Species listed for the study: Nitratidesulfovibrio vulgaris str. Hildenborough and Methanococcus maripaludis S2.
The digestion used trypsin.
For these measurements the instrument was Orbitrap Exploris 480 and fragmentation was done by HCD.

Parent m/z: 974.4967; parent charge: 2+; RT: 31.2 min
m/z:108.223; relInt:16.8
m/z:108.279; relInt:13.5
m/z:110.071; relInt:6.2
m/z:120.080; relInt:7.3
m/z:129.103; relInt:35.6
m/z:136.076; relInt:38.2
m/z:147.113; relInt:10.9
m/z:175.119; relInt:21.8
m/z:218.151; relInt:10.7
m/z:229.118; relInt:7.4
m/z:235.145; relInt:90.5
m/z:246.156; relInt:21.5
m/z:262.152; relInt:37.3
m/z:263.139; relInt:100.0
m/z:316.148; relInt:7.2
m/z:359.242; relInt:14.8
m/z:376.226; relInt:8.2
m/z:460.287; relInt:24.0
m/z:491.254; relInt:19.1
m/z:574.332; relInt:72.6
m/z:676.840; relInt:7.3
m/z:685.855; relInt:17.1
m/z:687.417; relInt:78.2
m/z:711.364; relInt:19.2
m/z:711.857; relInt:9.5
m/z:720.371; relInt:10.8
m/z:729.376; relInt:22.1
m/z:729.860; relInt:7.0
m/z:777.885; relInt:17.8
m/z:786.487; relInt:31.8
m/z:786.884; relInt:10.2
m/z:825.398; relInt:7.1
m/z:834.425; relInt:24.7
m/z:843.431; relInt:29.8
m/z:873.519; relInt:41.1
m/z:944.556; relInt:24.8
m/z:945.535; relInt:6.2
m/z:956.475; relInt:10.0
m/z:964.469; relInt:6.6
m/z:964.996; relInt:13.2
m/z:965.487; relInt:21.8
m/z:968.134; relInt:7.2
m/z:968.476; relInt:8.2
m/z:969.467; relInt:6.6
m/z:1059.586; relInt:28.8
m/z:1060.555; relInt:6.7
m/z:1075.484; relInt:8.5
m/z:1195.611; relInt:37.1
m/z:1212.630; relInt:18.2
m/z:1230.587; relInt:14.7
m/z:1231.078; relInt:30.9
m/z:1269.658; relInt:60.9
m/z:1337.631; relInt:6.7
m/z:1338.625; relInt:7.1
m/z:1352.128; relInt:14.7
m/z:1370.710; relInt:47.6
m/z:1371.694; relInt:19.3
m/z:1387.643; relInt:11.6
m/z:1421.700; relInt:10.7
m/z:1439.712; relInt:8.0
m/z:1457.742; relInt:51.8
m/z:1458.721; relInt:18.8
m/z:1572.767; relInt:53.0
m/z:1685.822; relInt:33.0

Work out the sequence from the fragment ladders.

Neutral mass 1946.979 Da (precursor m/z 974.4967, 2+).

The y-ion series, read from the C-terminus, with a start of 19.018 (water plus a proton):
y1 175.119: +156.101 = R
y2 246.156: +71.037 = A
y3 359.242: +113.086 = L/I
y4 460.287: +101.045 = T
y5 574.332: +114.045 = N
y6 687.417: +113.085 = L/I
y7 786.487: +99.070 = V
y8 873.519: +87.032 = S
y9 944.556: +71.037 = A
y10 1059.586: +115.030 = D
y11 1212.630: +153.044 = H(+15.99)
y12 1269.658: +57.028 = G
y13 1370.710: +101.052 = T
y14 1457.742: +87.032 = S
y15 1572.767: +115.025 = D
What is left from the last y ion to MH+: 375.22 = a stretch of undetermined residues

Reading the b ions from the N-terminus, with a proton (1.007) as the start:
b2 263.139: +262.132 = maybe V + Y; order not shown
b3 376.226: +113.087 = L/I
b4 491.254: +115.028 = D
b? 1075.484: +584.230 = a stretch of undetermined residues

Sequence with mass gaps: {262.132}LDSTGH[+15.9949]DASVLNTLAR. L is written for L/I.

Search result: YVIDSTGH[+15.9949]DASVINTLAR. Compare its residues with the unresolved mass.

YV weighs 262.132, for the gap of 262.132.
The whole peptide comes to 1946.970 Da, against 1946.979 measured.

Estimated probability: 0.90
Peak annotations: immonium H 110.071, immonium Y 136.076, y1 175.119, internal ID 229.118, a2 235.145, y2 246.156, b2 263.139, y3 359.242, b3 376.226, y4 460.287, b4 491.254, y5 574.332, y13(2+) 685.855, y6 687.417, y14-H2O(2+) 720.371, y14(2+) 729.376, y15-H2O(2+) 777.885, y7 786.487, y15(2+) 786.884, y16-H2O(2+) 834.425, y16(2+) 843.431, y8 873.519, y9 944.556, precursor-H2O(2+) 965.487, y10 1059.586, b10 1075.484, y11-NH3 1195.611, y11 1212.630, y12 1269.658, y13 1370.710, y14-H2O 1439.712, y14 1457.742, y15 1572.767